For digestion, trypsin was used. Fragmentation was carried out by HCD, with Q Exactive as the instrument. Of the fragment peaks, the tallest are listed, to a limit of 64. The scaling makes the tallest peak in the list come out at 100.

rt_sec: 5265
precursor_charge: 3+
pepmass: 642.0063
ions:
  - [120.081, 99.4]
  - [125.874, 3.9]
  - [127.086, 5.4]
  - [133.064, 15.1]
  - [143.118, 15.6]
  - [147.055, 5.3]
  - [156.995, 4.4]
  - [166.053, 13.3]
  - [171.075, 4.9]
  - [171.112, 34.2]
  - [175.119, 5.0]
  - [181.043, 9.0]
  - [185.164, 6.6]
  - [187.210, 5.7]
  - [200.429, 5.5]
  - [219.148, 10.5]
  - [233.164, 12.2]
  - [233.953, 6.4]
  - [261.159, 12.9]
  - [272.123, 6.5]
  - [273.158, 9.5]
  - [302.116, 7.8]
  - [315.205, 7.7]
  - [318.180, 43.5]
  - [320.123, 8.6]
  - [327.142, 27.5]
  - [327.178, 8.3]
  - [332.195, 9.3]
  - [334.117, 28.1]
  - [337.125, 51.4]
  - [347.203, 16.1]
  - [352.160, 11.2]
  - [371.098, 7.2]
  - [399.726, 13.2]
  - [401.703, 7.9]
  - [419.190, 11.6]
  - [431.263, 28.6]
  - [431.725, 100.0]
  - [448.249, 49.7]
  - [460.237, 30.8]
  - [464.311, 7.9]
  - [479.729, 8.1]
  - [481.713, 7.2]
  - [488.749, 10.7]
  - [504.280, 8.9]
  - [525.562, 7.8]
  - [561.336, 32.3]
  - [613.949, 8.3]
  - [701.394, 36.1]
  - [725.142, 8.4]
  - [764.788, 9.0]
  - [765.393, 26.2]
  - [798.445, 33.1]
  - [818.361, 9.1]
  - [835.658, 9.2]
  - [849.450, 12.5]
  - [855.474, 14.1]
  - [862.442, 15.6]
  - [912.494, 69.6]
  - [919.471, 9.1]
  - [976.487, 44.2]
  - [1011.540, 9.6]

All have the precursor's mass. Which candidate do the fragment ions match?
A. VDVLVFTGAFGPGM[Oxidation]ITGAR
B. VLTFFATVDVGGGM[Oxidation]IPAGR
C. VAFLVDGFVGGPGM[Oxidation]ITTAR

VAFLVDGFVGGPGM[Oxidation]ITTAR, option C. Matching b and y ions: 1 for A, 1 for B and 15 for C.

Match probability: 0.99
Fragment annotation: {"120.08": "immonium F", "143.12": "a2", "171.11": "b2", "175.12": "y1", "233.16": "FL-CO internal", "261.16": "FL internal", "272.12": "VDG internal", "302.12": "PGM[Oxidation] internal", "318.18": "b3", "320.12": "DGF internal", "332.20": "AFL internal", "347.20": "y3", "399.73": "y8-CH4SO(2+)", "419.19": "VDGF internal", "431.26": "b4", "431.73": "y8(2+)", "448.25": "y4", "460.24": "y9(2+)", "488.75": "y10(2+)", "561.34": "y5", "701.39": "y7-CH4SO", "765.39": "y7", "798.45": "y8-CH4SO", "849.45": "b8", "862.44": "y8", "912.49": "y10-CH4SO", "919.47": "y9", "976.49": "y10"}